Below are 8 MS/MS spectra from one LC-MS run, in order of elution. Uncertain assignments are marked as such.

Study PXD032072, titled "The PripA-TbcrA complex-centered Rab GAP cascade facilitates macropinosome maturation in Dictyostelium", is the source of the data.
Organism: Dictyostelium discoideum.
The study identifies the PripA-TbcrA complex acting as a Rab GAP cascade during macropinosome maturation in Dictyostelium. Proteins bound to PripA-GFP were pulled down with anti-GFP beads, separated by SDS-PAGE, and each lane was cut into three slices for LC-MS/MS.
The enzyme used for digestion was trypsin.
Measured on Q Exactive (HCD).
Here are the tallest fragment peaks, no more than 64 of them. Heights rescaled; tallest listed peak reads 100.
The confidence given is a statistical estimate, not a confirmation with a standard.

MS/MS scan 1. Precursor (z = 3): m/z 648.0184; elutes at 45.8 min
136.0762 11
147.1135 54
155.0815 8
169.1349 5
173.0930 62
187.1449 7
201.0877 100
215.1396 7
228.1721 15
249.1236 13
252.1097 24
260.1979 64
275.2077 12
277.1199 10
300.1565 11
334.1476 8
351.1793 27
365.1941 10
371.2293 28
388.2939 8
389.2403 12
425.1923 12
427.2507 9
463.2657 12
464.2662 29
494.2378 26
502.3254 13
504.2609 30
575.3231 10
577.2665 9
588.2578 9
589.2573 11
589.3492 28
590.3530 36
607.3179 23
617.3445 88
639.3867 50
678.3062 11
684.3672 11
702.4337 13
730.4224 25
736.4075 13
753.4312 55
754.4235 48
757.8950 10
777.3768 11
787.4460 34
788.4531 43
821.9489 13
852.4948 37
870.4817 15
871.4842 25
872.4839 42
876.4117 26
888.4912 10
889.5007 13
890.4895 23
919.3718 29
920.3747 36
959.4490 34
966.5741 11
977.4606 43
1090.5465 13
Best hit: AEVKFEGDTLVNHIELK
Confidence: 0.75
Matched peaks:
136.0762 11 ?
147.1135 54 y_1
155.0815 8 ?
169.1349 5 ?
173.0930 62 a_2
187.1449 7 internal TL-CO
201.0877 100 b_2
215.1396 7 internal TL
228.1721 15 internal VK
249.1236 13 internal FE-CO
252.1097 24 internal NH
260.1979 64 y_2
275.2077 12 ?
277.1199 10 internal FE
300.1565 11 b_3
334.1476 8 ?
351.1793 27 internal VNH
365.1941 10 internal NHI
371.2293 28 y_3-H2O
388.2939 8 ?
389.2403 12 y_3
425.1923 12 ?
427.2507 9 ?
463.2657 12 ?
464.2662 29 internal LVNH
494.2378 26 internal NHIE
502.3254 13 y_4
504.2609 30 ?
575.3231 10 b_5
577.2665 9 ?
588.2578 9 ?
589.2573 11 ?
589.3492 28 ?
590.3530 36 ?
607.3179 23 ?
617.3445 88 ?
639.3867 50 y_5
678.3062 11 ?
684.3672 11 y_12(2+)
702.4337 13 ?
730.4224 25 ?
736.4075 13 y_6-NH3
753.4312 55 y_6
754.4235 48 ?
757.8950 10 y_13(2+)
777.3768 11 ?
787.4460 34 ?
788.4531 43 ?
821.9489 13 y_14(2+)
852.4948 37 y_7
870.4817 15 ?
871.4842 25 y_15(2+)
872.4839 42 ?
876.4117 26 b_8
888.4912 10 ?
889.5007 13 ?
890.4895 23 ?
919.3718 29 ?
920.3747 36 ?
959.4490 34 b_9-H2O
966.5741 11 ?
977.4606 43 b_9
1090.5465 13 b_10

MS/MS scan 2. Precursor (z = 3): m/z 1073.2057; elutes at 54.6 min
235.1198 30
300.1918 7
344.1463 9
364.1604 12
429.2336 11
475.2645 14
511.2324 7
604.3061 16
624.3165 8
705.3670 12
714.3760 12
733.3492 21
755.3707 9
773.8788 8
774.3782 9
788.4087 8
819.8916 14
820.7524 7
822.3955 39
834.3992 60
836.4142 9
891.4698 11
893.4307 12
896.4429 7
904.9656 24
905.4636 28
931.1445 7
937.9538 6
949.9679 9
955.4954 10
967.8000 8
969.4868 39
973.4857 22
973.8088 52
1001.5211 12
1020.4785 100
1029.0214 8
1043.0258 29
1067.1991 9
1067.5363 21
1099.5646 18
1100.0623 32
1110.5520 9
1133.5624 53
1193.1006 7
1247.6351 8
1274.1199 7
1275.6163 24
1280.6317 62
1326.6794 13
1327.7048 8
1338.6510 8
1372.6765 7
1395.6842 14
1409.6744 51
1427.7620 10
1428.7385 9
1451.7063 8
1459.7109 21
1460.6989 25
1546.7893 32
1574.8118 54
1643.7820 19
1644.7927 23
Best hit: IK[Carboxymethyl]ELESSRPVETFPHEFLWTEEVNSR
Confidence: 0.75
Matched peaks:
235.1198 30 internal PH
300.1918 7 b_2
344.1463 9 ?
364.1604 12 internal PHE
429.2336 11 b_3
475.2645 14 y_4
511.2324 7 internal FPHE
604.3061 16 y_5
624.3165 8 internal PHEFL
705.3670 12 b_12-H2O(2+)
714.3760 12 b_12(2+)
733.3492 21 y_6
755.3707 9 ?
773.8788 8 y_12(2+)
774.3782 9 y_12(2+) 13C
788.4087 8 ?
819.8916 14 ?
820.7524 7 ?
822.3955 39 y_13(2+)
834.3992 60 y_7
836.4142 9 ?
891.4698 11 ?
893.4307 12 ?
896.4429 7 ?
904.9656 24 b_15(2+)
905.4636 28 b_15(2+) 13C
931.1445 7 ?
937.9538 6 ?
949.9679 9 ?
955.4954 10 ?
967.8000 8 ?
969.4868 39 b_16(2+)
973.4857 22 ?
973.8088 52 ?
1001.5211 12 b_8
1020.4785 100 y_8
1029.0214 8 ?
1043.0258 29 b_17(2+)
1067.1991 9 parent-H2O(3+)
1067.5363 21 parent-NH3(3+)
1099.5646 18 b_18(2+)
1100.0623 32 b_18(2+) 13C
1110.5520 9 ?
1133.5624 53 y_9
1193.1006 7 ?
1247.6351 8 ?
1274.1199 7 y_21(2+)
1275.6163 24 ?
1280.6317 62 y_10
1326.6794 13 ?
1327.7048 8 ?
1338.6510 8 y_22(2+)
1372.6765 7 ?
1395.6842 14 ?
1409.6744 51 y_11
1427.7620 10 ?
1428.7385 9 ?
1451.7063 8 ?
1459.7109 21 y_24(2+)
1460.6989 25 ?
1546.7893 32 ?
1574.8118 54 b_13
1643.7820 19 y_13
1644.7927 23 y_13 13C

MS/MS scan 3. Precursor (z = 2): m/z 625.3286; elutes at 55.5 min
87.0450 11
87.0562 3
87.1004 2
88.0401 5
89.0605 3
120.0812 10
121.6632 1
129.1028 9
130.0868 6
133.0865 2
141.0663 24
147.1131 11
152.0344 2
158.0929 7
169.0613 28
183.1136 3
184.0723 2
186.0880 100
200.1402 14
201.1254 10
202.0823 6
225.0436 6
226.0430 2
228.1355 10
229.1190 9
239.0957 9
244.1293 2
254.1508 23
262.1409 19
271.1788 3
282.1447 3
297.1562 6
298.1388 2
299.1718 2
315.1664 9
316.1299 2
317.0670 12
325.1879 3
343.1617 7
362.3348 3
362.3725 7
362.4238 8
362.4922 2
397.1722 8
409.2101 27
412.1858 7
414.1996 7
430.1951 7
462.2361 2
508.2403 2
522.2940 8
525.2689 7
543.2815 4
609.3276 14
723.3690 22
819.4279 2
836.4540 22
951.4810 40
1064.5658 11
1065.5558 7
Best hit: ANIDINSLFDK
Confidence: 0.99
Elemental formula: C55H88N14O19
Explained intensity: 75%
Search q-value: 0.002
Termini: one end was not made by the enzyme
Matched peaks:
87.0450 11 ?
87.0562 3 immonium N
87.1004 2 ?
88.0401 5 immonium D
89.0605 3 ?
120.0812 10 immonium F
121.6632 1 ?
129.1028 9 y_1-H2O
130.0868 6 y_1-NH3
133.0865 2 ?
141.0663 24 ?
147.1131 11 y_1
152.0344 2 ?
158.0929 7 a_2
169.0613 28 b_2-NH3
183.1136 3 internal SL-H2O
184.0723 2 internal NS-H2O
186.0880 100 b_2
200.1402 14 internal NI-CO
201.1254 10 internal SL
202.0823 6 internal NS
225.0436 6 ?
226.0430 2 ?
228.1355 10 internal NI
229.1190 9 internal ID
239.0957 9 ?
244.1293 2 y_2-H2O
254.1508 23 ?
262.1409 19 y_2
271.1788 3 a_3
282.1447 3 b_3-NH3
297.1562 6 internal INS-H2O
298.1388 2 ?
299.1718 2 b_3
315.1664 9 internal INS
316.1299 2 ?
317.0670 12 ?
325.1879 3 ?
343.1617 7 internal NID
362.3348 3 ?
362.3725 7 ?
362.4238 8 ?
362.4922 2 ?
397.1722 8 b_4-NH3
409.2101 27 y_3
412.1858 7 ?
414.1996 7 b_4
430.1951 7 internal DINS
462.2361 2 internal NSLF
508.2403 2 ?
522.2940 8 y_4
525.2689 7 ?
543.2815 4 ?
609.3276 14 y_5
723.3690 22 y_6
819.4279 2 y_7-NH3
836.4540 22 y_7
951.4810 40 y_8
1064.5658 11 y_9
1065.5558 7 ?

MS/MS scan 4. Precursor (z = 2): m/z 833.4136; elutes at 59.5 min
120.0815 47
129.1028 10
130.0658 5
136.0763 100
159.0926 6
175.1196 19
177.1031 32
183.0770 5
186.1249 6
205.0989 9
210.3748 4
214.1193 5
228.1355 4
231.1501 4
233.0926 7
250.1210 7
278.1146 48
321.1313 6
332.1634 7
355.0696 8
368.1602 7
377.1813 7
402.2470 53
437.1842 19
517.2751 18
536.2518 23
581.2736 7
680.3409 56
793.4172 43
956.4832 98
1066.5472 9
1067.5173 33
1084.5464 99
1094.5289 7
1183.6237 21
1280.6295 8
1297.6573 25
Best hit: GFYNVQYIYDNLR with an M+1 precursor
Confidence: 0.99
Elemental formula: C78H109N19O22
Explained intensity: 87%
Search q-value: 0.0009
Matched peaks:
120.0815 47 immonium F
129.1028 10 ?
130.0658 5 ?
136.0763 100 immonium Y
159.0926 6 ?
175.1196 19 y_1
177.1031 32 a_2
183.0770 5 ?
186.1249 6 internal NV-CO
205.0989 9 b_2
210.3748 4 ?
214.1193 5 internal NV
228.1355 4 internal VQ
231.1501 4 ?
233.0926 7 ?
250.1210 7 internal YN-CO
278.1146 48 internal YN
321.1313 6 ?
332.1634 7 ?
355.0696 8 ?
368.1602 7 b_3
377.1813 7 internal YNV
402.2470 53 y_3
437.1842 19 ?
517.2751 18 y_4
536.2518 23 ?
581.2736 7 b_5
680.3409 56 y_5
793.4172 43 y_6
956.4832 98 y_7
1066.5472 9 y_8-H2O
1067.5173 33 y_8-NH3
1084.5464 99 y_8
1094.5289 7 ?
1183.6237 21 y_9
1280.6295 8 y_10-NH3
1297.6573 25 y_10

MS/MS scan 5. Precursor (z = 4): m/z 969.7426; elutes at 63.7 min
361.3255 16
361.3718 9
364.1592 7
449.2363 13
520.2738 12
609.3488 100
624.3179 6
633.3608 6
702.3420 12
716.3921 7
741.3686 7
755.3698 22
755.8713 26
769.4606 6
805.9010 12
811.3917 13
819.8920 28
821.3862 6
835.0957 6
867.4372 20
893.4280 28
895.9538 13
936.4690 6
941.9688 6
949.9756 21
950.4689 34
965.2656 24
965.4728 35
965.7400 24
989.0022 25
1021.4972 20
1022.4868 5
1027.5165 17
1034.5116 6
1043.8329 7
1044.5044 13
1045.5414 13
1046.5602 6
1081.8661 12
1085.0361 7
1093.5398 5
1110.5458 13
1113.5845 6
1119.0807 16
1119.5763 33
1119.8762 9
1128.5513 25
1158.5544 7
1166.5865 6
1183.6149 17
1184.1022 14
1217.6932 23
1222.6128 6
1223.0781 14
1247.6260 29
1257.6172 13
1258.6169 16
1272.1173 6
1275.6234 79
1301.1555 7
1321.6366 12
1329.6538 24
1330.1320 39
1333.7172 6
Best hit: ELESSRPVETFPHEFLWTEEVN[Deamidated]SRDLLIASQSK with an M+1 precursor
Confidence: 0.90
Elemental formula: C172H264N44O58
Explained intensity: 66%
Matched peaks:
361.3255 16 ?
361.3718 9 ?
364.1592 7 ?
449.2363 13 y_4
520.2738 12 y_5
609.3488 100 y_11(2+)
624.3179 6 internal PHEFL
633.3608 6 y_6
702.3420 12 b_6
716.3921 7 y_13(2+)
741.3686 7 ?
755.3698 22 b_13(2+)
755.8713 26 b_13(2+) 13C
769.4606 6 ?
805.9010 12 ?
811.3917 13 b_14-NH3(2+)
819.8920 28 b_14(2+)
821.3862 6 ?
835.0957 6 y_21(3+)
867.4372 20 y_22(3+)
893.4280 28 b_15(2+)
895.9538 13 y_16(2+)
936.4690 6 ?
941.9688 6 ?
949.9756 21 b_16(2+)
950.4689 34 b_16(2+) 13C
965.2656 24 ?
965.4728 35 ?
965.7400 24 ?
989.0022 25 y_17(2+)
1021.4972 20 ?
1022.4868 5 ?
1027.5165 17 b_9
1034.5116 6 b_17-NH3(2+)
1043.8329 7 b_26(3+)
1044.5044 13 ?
1045.5414 13 y_18(2+)
1046.5602 6 ?
1081.8661 12 ?
1085.0361 7 b_18-NH3(2+)
1093.5398 5 b_18(2+)
1110.5458 13 y_28(3+)
1113.5845 6 ?
1119.0807 16 y_19(2+)
1119.5763 33 y_19(2+) 13C
1119.8762 9 ?
1128.5513 25 b_10
1158.5544 7 ?
1166.5865 6 ?
1183.6149 17 y_20(2+)
1184.1022 14 ?
1217.6932 23 y_11
1222.6128 6 ?
1223.0781 14 ?
1247.6260 29 a_11
1257.6172 13 b_11-H2O
1258.6169 16 b_11-NH3
1272.1173 6 b_21(2+)
1275.6234 79 b_11
1301.1555 7 ?
1321.6366 12 ?
1329.6538 24 ?
1330.1320 39 ?
1333.7172 6 ?

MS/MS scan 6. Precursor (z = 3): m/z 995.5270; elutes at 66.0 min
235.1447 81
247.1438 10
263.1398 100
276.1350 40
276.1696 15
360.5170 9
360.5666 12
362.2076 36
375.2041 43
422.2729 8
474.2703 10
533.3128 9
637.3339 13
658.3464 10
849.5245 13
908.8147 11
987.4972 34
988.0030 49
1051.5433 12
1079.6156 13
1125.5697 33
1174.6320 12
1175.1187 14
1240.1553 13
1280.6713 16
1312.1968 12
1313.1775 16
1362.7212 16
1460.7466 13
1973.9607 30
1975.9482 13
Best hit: VYVFQVFKPSDLTYW[Dioxidation]TEGLKEFKK
Confidence: 0.40
Matched peaks:
235.1447 81 a_2
247.1438 10 internal VF
263.1398 100 b_2
276.1350 40 internal FQ
276.1696 15 internal FK
360.5170 9 ?
360.5666 12 ?
362.2076 36 b_3
375.2041 43 internal VFQ
422.2729 8 y_3
474.2703 10 internal VFQV
533.3128 9 y_4-H2O
637.3339 13 b_5
658.3464 10 ?
849.5245 13 y_7
908.8147 11 ?
987.4972 34 y_16(2+)
988.0030 49 y_16(2+) 13C
1051.5433 12 y_17(2+)
1079.6156 13 y_9
1125.5697 33 ?
1174.6320 12 y_19(2+)
1175.1187 14 ?
1240.1553 13 ?
1280.6713 16 y_10-NH3
1312.1968 12 y_21(2+)
1313.1775 16 ?
1362.7212 16 ?
1460.7466 13 y_11
1973.9607 30 y_16
1975.9482 13 ?

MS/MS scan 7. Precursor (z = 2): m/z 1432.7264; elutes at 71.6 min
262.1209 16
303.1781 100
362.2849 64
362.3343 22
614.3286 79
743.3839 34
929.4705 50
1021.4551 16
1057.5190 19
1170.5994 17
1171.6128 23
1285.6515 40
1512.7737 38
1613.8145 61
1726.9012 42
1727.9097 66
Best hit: NFSFNSNNLVITNIDIQSVEPVDQR with an M+1 precursor
Confidence: 0.85
Elemental formula: C124H195N35O43
Explained intensity: 82%
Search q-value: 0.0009
Matched peaks:
262.1209 16 b_2
303.1781 100 y_2
362.2849 64 ?
362.3343 22 ?
614.3286 79 y_5
743.3839 34 ?
929.4705 50 y_8
1021.4551 16 b_9-NH3
1057.5190 19 y_9
1170.5994 17 y_10
1171.6128 23 y_10 13C
1285.6515 40 y_11
1512.7737 38 y_13
1613.8145 61 y_14
1726.9012 42 y_15
1727.9097 66 y_15 13C

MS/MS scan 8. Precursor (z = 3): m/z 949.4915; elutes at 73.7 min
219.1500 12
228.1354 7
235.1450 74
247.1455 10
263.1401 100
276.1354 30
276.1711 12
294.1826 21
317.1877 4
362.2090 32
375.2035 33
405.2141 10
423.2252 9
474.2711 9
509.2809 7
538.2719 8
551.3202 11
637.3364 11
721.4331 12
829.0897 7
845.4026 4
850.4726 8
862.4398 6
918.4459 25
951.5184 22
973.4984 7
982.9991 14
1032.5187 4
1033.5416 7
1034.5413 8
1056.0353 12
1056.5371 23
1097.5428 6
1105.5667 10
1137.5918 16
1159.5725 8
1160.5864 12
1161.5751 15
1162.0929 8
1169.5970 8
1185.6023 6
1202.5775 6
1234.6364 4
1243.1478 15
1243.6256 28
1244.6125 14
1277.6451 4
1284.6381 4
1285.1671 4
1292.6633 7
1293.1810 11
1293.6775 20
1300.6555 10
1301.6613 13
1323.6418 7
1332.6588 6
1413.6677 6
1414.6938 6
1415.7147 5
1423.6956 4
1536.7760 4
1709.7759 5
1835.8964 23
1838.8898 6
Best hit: unknown